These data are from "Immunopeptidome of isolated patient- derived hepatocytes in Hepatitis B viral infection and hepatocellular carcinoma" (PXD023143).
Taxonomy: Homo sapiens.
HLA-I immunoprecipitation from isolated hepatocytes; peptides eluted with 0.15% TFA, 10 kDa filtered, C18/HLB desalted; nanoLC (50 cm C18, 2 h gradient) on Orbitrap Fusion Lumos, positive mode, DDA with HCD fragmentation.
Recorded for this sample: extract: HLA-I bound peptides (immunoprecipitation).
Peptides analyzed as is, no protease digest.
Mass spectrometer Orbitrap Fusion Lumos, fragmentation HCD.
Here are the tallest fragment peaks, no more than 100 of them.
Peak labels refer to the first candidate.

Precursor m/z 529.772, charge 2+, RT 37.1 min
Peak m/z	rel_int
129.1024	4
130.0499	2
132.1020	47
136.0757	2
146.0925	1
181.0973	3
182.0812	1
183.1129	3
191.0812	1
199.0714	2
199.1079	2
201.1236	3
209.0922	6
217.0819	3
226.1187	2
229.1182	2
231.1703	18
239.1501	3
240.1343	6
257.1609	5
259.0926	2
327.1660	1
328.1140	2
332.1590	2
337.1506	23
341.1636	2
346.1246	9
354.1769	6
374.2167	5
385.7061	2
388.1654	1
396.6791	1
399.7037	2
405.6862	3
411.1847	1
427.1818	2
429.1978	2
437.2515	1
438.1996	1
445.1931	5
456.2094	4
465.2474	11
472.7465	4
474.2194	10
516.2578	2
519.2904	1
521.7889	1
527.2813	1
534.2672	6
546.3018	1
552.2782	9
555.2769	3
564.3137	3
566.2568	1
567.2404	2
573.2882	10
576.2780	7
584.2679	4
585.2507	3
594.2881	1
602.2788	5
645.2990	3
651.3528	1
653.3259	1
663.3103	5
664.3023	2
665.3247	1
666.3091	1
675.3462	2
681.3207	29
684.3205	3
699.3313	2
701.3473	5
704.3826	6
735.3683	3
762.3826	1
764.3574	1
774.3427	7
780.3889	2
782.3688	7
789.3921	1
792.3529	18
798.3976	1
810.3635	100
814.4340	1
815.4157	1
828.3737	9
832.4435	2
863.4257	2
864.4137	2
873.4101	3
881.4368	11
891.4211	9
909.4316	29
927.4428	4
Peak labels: {"132.10": "y1", "199.07": "int SE-H2O", "199.11": "a2", "201.12": "int EV-CO", "209.09": "b2-H2O", "217.08": "int SE", "226.12": "int PQ", "229.12": "int EV", "231.17": "y2", "257.16": "int QK", "259.09": "int EE", "327.17": "a3", "328.11": "int SEE-H2O", "337.15": "b3-H2O", "341.16": "b6-H2O++", "346.12": "int SEE", "405.69": "b7-H2O++", "445.19": "int SEEV", "465.25": "y8++", "474.22": "int KSEE", "552.28": "b5-H2O", "681.32": "b6-H2O", "699.33": "b6", "704.38": "y6", "810.36": "b7-H2O", "814.43": "y7-H2O", "815.42": "y7-NH3", "828.37": "b7", "832.44": "y7", "909.43": "b8-H2O", "927.44": "b8"}
Matches: {"EPQKSEEVL": "secure"}
Calculated monoisotopic mass: 1057.5292 Da
Explained intensity: 63%
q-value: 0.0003
From protein: Glycine N-acyltransferase-like protein 1 (GLYATL1, Q969I3)
Protein's organism: Homo sapiens
Observed mass: 1057.529 Da